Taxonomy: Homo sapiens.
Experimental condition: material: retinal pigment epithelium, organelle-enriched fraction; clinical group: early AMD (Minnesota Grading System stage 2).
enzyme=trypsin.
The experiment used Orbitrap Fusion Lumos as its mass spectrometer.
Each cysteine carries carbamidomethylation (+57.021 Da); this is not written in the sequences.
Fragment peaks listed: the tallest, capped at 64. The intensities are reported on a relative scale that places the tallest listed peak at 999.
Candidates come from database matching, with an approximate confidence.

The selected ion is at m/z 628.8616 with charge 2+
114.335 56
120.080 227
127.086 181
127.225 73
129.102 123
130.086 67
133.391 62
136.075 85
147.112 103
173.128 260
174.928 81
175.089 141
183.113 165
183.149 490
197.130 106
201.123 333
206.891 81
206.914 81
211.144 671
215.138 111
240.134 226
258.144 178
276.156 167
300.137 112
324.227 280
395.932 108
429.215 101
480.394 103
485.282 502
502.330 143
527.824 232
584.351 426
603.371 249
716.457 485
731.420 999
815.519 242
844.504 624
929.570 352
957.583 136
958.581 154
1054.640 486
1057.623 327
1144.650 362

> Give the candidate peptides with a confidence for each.
AMPLIFVGGVPR
P(correct): 99%
Alternatives: none

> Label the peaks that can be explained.
F immonium at 120.080, a2 at 175.089, b3 at 300.137, int(PLI) at 324.227, y5 at 485.282, y10^2 at 527.824, y6 at 584.351, y7 at 731.420, y8 at 844.504, y9 at 957.583, y9 isotope at 958.581, y10 at 1054.640

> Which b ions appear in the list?
b3.

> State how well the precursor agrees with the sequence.
Calculation gives m/z 628.8628, hence an error of -1.9 ppm.

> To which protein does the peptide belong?
Protein-tyrosine sulfotransferase 2 (TPST2, O60704), residues 67 to 78.

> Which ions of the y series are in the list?
y5, y6, y7, y8, y9 and y10.